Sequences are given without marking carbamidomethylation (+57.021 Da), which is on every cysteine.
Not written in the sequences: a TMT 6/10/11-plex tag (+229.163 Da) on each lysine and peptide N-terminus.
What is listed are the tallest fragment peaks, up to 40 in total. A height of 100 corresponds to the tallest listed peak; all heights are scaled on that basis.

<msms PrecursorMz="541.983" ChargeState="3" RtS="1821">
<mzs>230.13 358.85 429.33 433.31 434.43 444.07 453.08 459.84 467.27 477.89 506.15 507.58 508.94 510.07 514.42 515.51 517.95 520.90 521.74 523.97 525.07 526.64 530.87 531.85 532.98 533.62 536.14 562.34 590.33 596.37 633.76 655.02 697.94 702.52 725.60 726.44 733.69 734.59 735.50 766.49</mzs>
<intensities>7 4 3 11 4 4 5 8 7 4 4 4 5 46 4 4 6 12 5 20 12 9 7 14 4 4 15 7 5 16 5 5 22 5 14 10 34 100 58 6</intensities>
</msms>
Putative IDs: {"SQMKEEGK": "90%"}
Modifications: only the fixed ones
Elemental formula: C61[13C]12H125N14[15N]3O21S
Calculated mass: 1622.9270 Da
Cleavages seen: 4 of 7
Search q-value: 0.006
Protein: Zinc finger CCCH-type antiviral protein 1 (ZC3HAV1, Q7Z2W4)
Location: 776-783
Organism: Homo sapiens
Residues the ladder does not order: S1-Q2, M3-K4, G7-K8
Matched peaks:
596.37 → b6 2+
536.14 → precursor-H2O 3+
531.85 → b5 2+
433.31 → y2
562.34 → y3
467.27 → b4 2+
590.33 → y6 2+
434.43 → y2 iso1

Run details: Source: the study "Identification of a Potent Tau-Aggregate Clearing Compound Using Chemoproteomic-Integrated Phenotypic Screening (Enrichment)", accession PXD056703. The sample comes from Homo sapiens. Live SH-SY5Y cells treated with probe (5 µM) ± competitor (25 µM) 30 min; lysis, CuAAC click to biotin-azide, MeOH/CHCl3 precipitation, reduction/alkylation, streptavidin enrichment, on-bead trypsin digestion, TMT labelling, fractionation; Orbitrap Fusion Lumos. Recorded for this sample: strain: SH-SY5Y; material: cell lysate; extract: streptavidin enrichment of probe-labelled proteins. The digestion used trypsin. Data were collected with CID fragmentation on Orbitrap Fusion Lumos. The fragment scans are low resolution (about ±0.5 m/z).